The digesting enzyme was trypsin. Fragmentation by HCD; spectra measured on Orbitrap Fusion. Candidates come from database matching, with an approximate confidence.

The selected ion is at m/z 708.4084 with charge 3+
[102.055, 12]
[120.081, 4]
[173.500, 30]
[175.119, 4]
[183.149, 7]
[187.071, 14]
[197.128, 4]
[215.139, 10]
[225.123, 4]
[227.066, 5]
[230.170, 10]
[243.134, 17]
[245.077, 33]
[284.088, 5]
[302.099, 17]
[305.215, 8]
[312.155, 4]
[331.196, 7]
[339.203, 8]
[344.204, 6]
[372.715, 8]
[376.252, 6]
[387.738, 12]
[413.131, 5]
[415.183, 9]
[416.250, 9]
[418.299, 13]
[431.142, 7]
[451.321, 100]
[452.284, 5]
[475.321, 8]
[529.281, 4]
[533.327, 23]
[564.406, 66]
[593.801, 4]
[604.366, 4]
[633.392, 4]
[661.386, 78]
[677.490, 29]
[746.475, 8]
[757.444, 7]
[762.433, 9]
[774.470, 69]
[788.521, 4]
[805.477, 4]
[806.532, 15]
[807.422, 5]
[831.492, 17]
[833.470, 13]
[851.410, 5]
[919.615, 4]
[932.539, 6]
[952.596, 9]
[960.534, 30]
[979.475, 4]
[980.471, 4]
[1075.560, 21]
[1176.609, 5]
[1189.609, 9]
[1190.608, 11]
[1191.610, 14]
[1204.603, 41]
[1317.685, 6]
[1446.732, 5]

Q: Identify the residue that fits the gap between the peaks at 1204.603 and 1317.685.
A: The gap amounts to 113.082; the matching residue is leucine or isoleucine (L/I) at residue mass 113.084.

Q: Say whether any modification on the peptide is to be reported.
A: Yes, the following: a TMTpro tag on the N-terminus and a TMTpro tag on K13.

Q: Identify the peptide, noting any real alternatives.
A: (tmtpro)-LDQIGEDELELLK(tmtpro) (secure, 99%)

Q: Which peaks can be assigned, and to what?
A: 102.055 = imm. E, 187.071 = internal GE, 215.139 = internal EL-CO, 225.123 = internal EL-H2O, 227.066 = internal ED-H2O, 243.134 = internal EL, 245.077 = internal ED, 284.088 = internal GED-H2O, 302.099 = internal GED, 305.215 = tag ion, 415.183 = internal IGED, 418.299 = b1, 431.142 = internal GEDE, 451.321 = y1, 533.327 = b2, 564.406 = y2, 633.392 = a3, 661.386 = b3, 677.490 = y3, 746.475 = a4, 757.444 = b4-NH3, 774.470 = b4, 788.521 = y4-H2O, 806.532 = y4, 831.492 = b5, 919.615 = y5, 960.534 = b6, 1075.560 = b7, 1176.609 = a8, 1204.603 = b8, 1317.685 = b9, 1446.732 = b10
Probable second peptide in the scan: (tmtpro)-AVETGAVPLQMLETAMR, 3+, precursor 707.72. Ions: 175.119 = y1, 475.321 = b2, 604.366 = b3, 762.433 = b5, 833.470 = b6, 851.410 = y7, 932.539 = b7, 979.475 = y8, 1189.609 = y10